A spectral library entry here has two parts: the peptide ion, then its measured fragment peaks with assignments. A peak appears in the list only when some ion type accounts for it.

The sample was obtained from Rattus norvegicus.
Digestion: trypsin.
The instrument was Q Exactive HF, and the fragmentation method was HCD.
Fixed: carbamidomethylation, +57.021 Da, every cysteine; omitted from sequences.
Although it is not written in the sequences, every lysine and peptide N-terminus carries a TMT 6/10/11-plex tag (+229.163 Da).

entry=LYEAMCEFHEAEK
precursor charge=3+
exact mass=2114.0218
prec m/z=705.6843
"MZ","I","Ion"
"102.056","12","imm(E)"
"104.054","12","imm(M)"
"110.072","100","imm(H)"
"120.081","48","imm(F)"
"133.044","21","imm(C(cam))"
"230.171","64","tag ion"
"267.111","12","HE internal"
"285.137","10","FH internal"
"290.083","10","CE internal"
"343.255","19","b1"
"376.277","60","y1"
"421.733","35","y5++"
"495.272","10","y6++"
"505.322","32","y2"
"506.318","13","b2"
"576.357","99","y3"
"635.362","15","b3"
"687.393","15","y4-H2O"
"837.439","31","b5"
"842.461","33","y5"
"997.462","15","b6"
"1126.514","51","b7"
"1273.587","37","b8"
//
Estimated confidence: 99%